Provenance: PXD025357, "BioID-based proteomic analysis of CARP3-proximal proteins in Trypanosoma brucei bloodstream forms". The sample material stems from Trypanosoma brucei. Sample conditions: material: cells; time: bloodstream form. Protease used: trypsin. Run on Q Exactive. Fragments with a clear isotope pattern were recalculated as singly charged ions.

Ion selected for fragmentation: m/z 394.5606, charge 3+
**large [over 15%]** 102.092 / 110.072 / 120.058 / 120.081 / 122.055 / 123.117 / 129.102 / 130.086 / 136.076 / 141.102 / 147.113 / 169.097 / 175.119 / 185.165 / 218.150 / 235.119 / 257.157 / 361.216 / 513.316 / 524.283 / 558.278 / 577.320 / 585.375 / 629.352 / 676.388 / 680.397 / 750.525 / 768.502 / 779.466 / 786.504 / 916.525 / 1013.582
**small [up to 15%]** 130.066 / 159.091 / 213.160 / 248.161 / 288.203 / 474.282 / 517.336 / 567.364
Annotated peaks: 147.113 [y1 +K] | 517.336 [y5] | 680.397 [y6 +Y] | 779.466 [y7 +V] | 916.525 [y8 +H] | 1013.582 [y9 +P] | 169.097 [b2 +AP] | 129.102 [y1-H2O] | 130.086 [y1-NH3] | 141.102 [a2] | 110.072 [immonium H] | 136.076 [immonium Y]
Peptide matches: {"APPHVYSALVK": "almost certain, 99%"}
Molecular formula: C56H88N14O14
Monoisotopic mass: 1180.6604 Da
Share of listed intensity explained: 32%
Backbone bonds with an ion: 6 of 10
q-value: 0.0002
From protein: Uncharacterized protein (Tb06.4F7.300, Q586A0)
Stretches of unproven order: A1-P2, S7-V10